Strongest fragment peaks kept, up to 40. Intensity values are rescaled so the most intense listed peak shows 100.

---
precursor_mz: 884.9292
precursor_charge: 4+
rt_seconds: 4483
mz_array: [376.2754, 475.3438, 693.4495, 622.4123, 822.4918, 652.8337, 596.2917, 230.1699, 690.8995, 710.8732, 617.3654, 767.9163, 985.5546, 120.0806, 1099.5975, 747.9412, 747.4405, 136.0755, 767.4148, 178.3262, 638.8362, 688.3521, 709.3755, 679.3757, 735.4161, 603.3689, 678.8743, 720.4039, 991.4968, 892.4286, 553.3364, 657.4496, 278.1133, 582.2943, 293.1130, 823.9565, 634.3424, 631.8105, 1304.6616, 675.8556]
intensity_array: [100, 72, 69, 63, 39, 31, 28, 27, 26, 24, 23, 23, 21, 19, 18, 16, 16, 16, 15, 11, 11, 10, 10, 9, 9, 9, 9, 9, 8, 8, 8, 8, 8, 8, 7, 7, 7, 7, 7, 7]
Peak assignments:
Imm-F 120.08
Imm-Y 136.08
tag ion 230.17
int NY 278.11
int YE 293.11
y1 376.28
y2 475.34
b8(2+) 596.29
y3 622.41
b3 634.34
b9(2+) 652.83
y4 693.45
b10(2+) 709.38
y5 822.49
b5 892.43
y6 985.55
b6 991.50
y7 1099.60
b9 1304.66
Interpretation: M[Oxidation]K[TMT6plex]EEEVEALLAGQEDSNGC[Methylthio]INYEAFVK[TMT6plex]
Certainty: very high, 99%
Modifications: oxidation on M1, a TMT 6/10/11-plex tag on K2, methylthio (MMTS) blocking on C19 and a TMT 6/10/11-plex tag on K27
Chemical formula: C146[13C]8H244N34[15N]2O52S3
Monoisotopic mass: 3535.6927 Da
Backbone bonds with an ion: 13 of 26
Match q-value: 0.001
Protein match: Myosin light chain 1/3, skeletal muscle isoform (Myl1, P05977)
Protein positions: 157-183
Species: Mus musculus

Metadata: The material is from Mus musculus. Recorded for this sample: strain: C57BL/6J; material: quadriceps muscle; extract: TiO2 phosphopeptide enrichment (acetyl-lysine flow-through); sex: male; mixed groups: young, aged, aged + Corylin, pooled reference. Proteolysis: trypsin. Spectra were acquired on Orbitrap Fusion Lumos.